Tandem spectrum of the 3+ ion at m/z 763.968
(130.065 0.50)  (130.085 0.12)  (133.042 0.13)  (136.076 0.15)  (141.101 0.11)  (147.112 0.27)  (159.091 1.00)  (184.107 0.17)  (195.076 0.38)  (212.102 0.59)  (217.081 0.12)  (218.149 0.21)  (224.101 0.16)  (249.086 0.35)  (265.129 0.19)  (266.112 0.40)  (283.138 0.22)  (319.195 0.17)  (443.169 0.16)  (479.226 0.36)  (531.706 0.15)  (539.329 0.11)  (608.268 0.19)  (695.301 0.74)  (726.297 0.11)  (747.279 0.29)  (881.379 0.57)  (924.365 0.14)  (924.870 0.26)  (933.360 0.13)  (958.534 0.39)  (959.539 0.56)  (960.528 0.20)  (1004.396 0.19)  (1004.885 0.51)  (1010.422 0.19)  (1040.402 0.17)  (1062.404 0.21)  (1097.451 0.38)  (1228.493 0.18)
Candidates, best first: not identified

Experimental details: Species of origin: Mus musculus. Ni-NTA-purified ADAMTSL2-Myc-6xHis denatured in urea, reduced with TCEP, alkylated with iodoacetamide, digested with trypsin or chymotrypsin, ZipTip desalted; nano-LC C18 30 min gradient, Q Exactive positive mode, top-10 HCD data-dependent MS/MS. Recorded for this sample: strain: HEK293T (expression host); material: purified recombinant ADAMTSL2-Myc-6xHis protein. The digesting enzyme was trypsin. The mass spectrometer used was Q Exactive, with HCD as the fragmentation method.